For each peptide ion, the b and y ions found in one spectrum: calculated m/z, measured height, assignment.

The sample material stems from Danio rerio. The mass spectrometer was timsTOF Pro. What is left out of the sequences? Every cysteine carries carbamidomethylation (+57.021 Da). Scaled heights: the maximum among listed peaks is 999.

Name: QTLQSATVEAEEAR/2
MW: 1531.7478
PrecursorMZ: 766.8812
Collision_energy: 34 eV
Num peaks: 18
230.114 61 b2
246.156 335 y2
343.198 341 b3
375.199 177 y3
471.256 250 b4
504.241 238 y4
558.288 225 b5
575.278 305 y5
629.325 207 b6
704.321 999 y6
730.373 244 b7
803.389 67 y7
829.441 61 b8
904.437 268 y8
975.474 67 y9
1062.506 61 y10
1190.565 335 y11
1303.649 73 y12

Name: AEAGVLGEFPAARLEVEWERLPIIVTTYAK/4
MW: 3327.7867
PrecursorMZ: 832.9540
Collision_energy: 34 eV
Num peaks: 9
201.087 145 b2
272.124 460 b3
329.146 513 b4
381.213 592 y3
428.214 447 b5
541.298 999 b6
682.377 158 y6
727.362 289 b8
909.512 552 y15++

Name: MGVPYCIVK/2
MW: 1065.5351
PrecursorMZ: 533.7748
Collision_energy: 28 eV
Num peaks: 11
189.069 265 b2
246.181 60 y2
288.138 155 b3
359.265 115 y3
519.296 248 y4
548.254 80 b5
682.359 168 y5
779.412 999 y6
878.480 158 y7
920.437 73 b8
935.502 30 y8

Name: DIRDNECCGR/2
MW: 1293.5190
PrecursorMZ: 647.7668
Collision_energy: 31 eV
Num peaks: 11
229.118 166 b2
392.171 999 y3
500.246 366 b4
552.202 833 y4
614.289 599 b5
681.244 166 y5
743.332 416 b6
795.287 882 y6
903.362 383 b7
910.314 749 y7
1120.415 500 b9

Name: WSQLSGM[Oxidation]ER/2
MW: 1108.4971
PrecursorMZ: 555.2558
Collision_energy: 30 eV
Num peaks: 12
274.119 107 b2
304.162 343 y2
402.177 187 b3
451.197 49 y3
508.218 410 y4
515.261 40 b4
595.250 999 y5
602.293 49 b5
708.334 606 y6
806.350 45 b7
836.393 361 y7
923.425 620 y8

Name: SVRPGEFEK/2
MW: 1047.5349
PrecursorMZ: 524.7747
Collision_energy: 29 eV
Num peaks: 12
276.155 189 y2
343.209 999 b3
423.224 254 y3
440.262 222 b4
497.283 276 b5
552.266 127 y4
609.288 76 y5
626.326 901 b6
706.341 164 y6
773.394 338 b7
862.442 229 y7
902.437 291 b8

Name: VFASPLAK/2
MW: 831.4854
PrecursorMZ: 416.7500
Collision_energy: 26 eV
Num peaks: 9
218.150 32 y2
247.144 32 b2
318.181 151 b3
331.234 109 y3
405.213 35 b4
428.287 999 y4
515.319 222 y5
586.356 528 y6
733.424 299 y7

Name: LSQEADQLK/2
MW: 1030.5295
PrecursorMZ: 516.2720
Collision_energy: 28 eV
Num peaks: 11
260.197 999 y2
388.255 637 y3
458.225 854 b4
503.282 796 y4
529.262 941 b5
574.320 362 y5
644.289 188 b6
703.362 420 y6
772.347 782 b7
831.421 536 y7
918.453 854 y8

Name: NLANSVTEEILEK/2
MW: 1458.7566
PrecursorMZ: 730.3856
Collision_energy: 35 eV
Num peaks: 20
228.134 461 b2
276.155 432 y2
299.171 999 b3
389.239 682 y3
413.214 125 b4
500.246 413 b5
502.324 577 y4
599.315 413 b6
631.366 471 y5
700.362 96 b7
760.409 375 y6
829.405 365 b8
861.456 951 y7
958.448 86 b9
960.525 240 y8
1047.557 500 y9
1071.532 432 b10
1161.600 211 y10
1184.616 355 b11
1232.637 701 y11

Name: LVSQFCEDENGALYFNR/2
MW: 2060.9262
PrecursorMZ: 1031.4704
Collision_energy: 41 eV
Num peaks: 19
213.160 419 b2
289.162 387 y2
300.192 427 b3
428.250 475 b4
436.230 999 y3
575.319 185 b5
599.294 475 y4
712.378 435 y5
735.349 169 b6
783.415 274 y6
840.436 105 y7
864.392 72 b7
954.479 161 y8
979.419 314 b8
1083.522 161 y9
1108.462 250 b9
1198.549 234 y10
1350.563 72 b12
1487.622 338 y12

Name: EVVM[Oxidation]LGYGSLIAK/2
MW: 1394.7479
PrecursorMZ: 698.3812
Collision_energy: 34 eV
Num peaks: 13
328.187 999 b3
331.234 350 y3
475.222 246 b4
588.306 130 b5
588.372 636 y6
645.328 156 b6
751.435 285 y7
808.391 389 b7
808.456 298 y8
865.412 558 b8
921.540 791 y9
1068.576 467 y10
1167.644 234 y11